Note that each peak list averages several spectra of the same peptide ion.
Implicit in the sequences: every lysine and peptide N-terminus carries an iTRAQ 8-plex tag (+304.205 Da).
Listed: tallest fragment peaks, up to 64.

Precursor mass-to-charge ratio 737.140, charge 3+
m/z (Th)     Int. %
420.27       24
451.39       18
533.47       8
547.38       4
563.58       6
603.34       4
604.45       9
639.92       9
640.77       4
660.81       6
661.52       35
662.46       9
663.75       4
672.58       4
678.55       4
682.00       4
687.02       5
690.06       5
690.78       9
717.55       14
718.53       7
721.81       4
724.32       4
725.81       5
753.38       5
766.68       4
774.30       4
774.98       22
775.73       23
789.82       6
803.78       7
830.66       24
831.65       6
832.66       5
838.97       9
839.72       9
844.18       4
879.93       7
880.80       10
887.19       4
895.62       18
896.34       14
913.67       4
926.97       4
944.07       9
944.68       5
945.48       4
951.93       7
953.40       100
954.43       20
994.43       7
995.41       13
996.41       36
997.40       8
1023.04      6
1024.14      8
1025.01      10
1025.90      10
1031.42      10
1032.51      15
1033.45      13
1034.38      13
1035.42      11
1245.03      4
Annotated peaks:
| m/z | ion |
|---|---|
| 451.39 | y1+ +K |
| 661.52 | y3+ +PI |
| 639.92 | y6++ +GQK |
| 690.78 | y7++ +T |
| 803.78 | y9++ +LI |
| 838.97 | y10++ +A |
| 895.62 | y11++ +I |
| 420.27 | b1+ +D |
| 533.47 | b2+ +I |
| 604.45 | b3+ +A |
| 717.55 | b4+ +L |
| 830.66 | b5+ +I |
| 774.98 | b9++ |
| 913.67 | b6-H2O+ |
| 662.46 | y3+ isotope |
| 718.53 | b4+ isotope |
| 831.65 | b5+ isotope |
Sequences that fit:
1) DIALITGQKPIK	0.99
Formula: C80[13C]21H177N24[15N]3O26
Calculated mass: 2208.3974 Da
Share of listed intensity explained: 33%
Source protein: Large ribosomal subunit protein uL5c (RPL5, O04603)
Protein positions: 111-122
Species: Arabidopsis thaliana
Residues the ladder does not order: G7-K9, P10-I11

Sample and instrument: Biological source: Arabidopsis thaliana. MS/MS fragmentation: CID. Fragment masses are of low resolution, good to about 0.5 m/z.